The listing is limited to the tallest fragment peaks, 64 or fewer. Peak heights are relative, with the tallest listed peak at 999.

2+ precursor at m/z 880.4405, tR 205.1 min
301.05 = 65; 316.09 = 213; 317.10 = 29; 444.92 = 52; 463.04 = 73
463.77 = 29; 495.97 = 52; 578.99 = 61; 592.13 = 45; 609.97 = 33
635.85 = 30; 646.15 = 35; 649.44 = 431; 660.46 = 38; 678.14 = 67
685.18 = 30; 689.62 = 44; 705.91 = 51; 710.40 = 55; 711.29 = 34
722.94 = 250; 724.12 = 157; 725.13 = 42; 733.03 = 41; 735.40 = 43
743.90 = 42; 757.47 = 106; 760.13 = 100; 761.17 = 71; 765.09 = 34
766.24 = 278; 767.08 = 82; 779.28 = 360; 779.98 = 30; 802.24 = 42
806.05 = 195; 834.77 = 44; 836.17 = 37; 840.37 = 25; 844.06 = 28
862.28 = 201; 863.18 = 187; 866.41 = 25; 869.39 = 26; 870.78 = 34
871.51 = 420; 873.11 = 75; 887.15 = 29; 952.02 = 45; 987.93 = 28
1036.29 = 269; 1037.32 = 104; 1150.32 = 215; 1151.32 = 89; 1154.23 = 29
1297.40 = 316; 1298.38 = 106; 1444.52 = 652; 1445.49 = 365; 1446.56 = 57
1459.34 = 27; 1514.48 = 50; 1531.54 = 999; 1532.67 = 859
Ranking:
1. (tmt)-ATENDIYNFFSPL	confident, 99%
Modified residues: a TMT 6/10/11-plex tag on the N-terminus; Calculated mass: 1758.8668 Da; Mass error: -0.2 ppm; Cleavages seen: 8 of 12; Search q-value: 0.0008; Precursor neutral mass: 1758.866 Da; Cleavage: one end was not made by the enzyme
Ions assigned:
301.05 = 65 "b_1"; 316.09 = 213 "y_3"; 317.10 = 29 "?"; 444.92 = 52 "?"; 463.04 = 73 "y_4"
463.77 = 29 "?"; 495.97 = 52 "?"; 578.99 = 61 "?"; 592.13 = 45 "y_5-H2O"; 609.97 = 33 "y_5"
635.85 = 30 "?"; 646.15 = 35 "?"; 649.44 = 431 "?"; 660.46 = 38 "?"; 678.14 = 67 "?"
685.18 = 30 "?"; 689.62 = 44 "?"; 705.91 = 51 "?"; 710.40 = 55 "?"; 711.29 = 34 "?"
722.94 = 250 "?"; 724.12 = 157 "y_6"; 725.13 = 42 "y_6 isotope"; 733.03 = 41 "?"; 735.40 = 43 "?"
743.90 = 42 "?"; 757.47 = 106 "?"; 760.13 = 100 "b_5"; 761.17 = 71 "?"; 765.09 = 34 "?"
766.24 = 278 "?"; 767.08 = 82 "?"; 779.28 = 360 "?"; 779.98 = 30 "?"; 802.24 = 42 "?"
806.05 = 195 "?"; 834.77 = 44 "?"; 836.17 = 37 "?"; 840.37 = 25 "?"; 844.06 = 28 "?"
862.28 = 201 "?"; 863.18 = 187 "?"; 866.41 = 25 "?"; 869.39 = 26 "?"; 870.78 = 34 "?"
871.51 = 420 "precursor-H2O++"; 873.11 = 75 "b_6"; 887.15 = 29 "y_7"; 952.02 = 45 "?"; 987.93 = 28 "?"
1036.29 = 269 "b_7"; 1037.32 = 104 "b_7 isotope"; 1150.32 = 215 "b_8"; 1151.32 = 89 "b_8 isotope"; 1154.23 = 29 "?"
1297.40 = 316 "b_9"; 1298.38 = 106 "b_9 isotope"; 1444.52 = 652 "b_10"; 1445.49 = 365 "b_10 isotope"; 1446.56 = 57 "?"
1459.34 = 27 "y_12"; 1514.48 = 50 "b_11-NH3"; 1531.54 = 999 "b_11"; 1532.67 = 859 "b_11 isotope"

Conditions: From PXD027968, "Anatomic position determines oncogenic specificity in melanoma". The sample derives from Homo sapiens. Digestion was done with trypsin. Spectra from Orbitrap Fusion Lumos, fragmentation method CID. Low-resolution MS/MS; allow 0.5 m/z on fragment masses.